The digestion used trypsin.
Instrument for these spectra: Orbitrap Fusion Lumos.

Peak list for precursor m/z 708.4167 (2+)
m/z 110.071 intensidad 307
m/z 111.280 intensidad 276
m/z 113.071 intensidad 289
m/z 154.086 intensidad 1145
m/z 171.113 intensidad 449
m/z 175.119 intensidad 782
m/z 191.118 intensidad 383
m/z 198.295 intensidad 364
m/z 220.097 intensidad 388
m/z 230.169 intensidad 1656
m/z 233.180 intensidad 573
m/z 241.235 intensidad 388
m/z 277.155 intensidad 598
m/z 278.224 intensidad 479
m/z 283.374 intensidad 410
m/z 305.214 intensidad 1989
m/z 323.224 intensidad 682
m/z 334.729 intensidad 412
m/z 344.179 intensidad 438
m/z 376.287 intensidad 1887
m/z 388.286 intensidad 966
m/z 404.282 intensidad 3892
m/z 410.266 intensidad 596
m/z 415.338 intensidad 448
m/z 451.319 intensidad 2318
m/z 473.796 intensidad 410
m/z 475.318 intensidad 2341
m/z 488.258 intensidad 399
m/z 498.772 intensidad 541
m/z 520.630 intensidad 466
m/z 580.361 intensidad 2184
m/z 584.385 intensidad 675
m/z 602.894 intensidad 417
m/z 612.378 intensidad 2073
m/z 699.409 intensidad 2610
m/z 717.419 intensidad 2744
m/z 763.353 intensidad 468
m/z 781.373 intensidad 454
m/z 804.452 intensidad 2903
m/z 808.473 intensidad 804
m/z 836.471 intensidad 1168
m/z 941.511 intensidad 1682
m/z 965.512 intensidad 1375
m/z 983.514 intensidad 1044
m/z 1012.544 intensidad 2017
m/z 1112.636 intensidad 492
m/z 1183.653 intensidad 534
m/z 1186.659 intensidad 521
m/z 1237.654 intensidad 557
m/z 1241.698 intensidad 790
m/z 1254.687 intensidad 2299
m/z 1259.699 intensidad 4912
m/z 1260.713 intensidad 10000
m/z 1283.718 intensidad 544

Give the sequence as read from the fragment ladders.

Precursor: m/z 708.4167; charge: 2+; neutral mass: 1414.819 Da.

y series read C-terminus first; origin at water plus a proton (19.018):
y1 451.319: +432.301 = K(+304.21)
y2 580.361: +129.042 = E
y3 717.419: +137.058 = H
y4 804.452: +87.033 = S
y5 941.511: +137.059 = H
y6 1012.544: +71.033 = A
Last y ion to whole peptide (MH+): 403.28 = V with the terminal +304.21

Beginning at a proton (1.007), read the b ions from the N-terminus:
b1 404.282: +403.275 = V with the terminal +304.21
b2 475.318: +71.036 = A
b3 612.378: +137.060 = H
b4 699.409: +87.031 = S
b5 836.471: +137.062 = H
b6 965.512: +129.041 = E
Last b -> MH+ - H2O (whole peptide): 432.30 = K(+304.21)

The peptide matched here is (+304.21)-VAHSHEK(+304.21); its mass is calculated as 1414.818 Da.

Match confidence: 99%
What each peak is: 110.071 H immonium; 305.214 cleaved tag; 376.287 a1; 404.282 b1; 451.319 y1; 475.318 b2; 580.361 y2; 584.385 a3; 612.378 b3; 699.409 b4; 717.419 y3; 804.452 y4; 808.473 a5; 836.471 b5; 941.511 y5; 965.512 b6; 1012.544 y6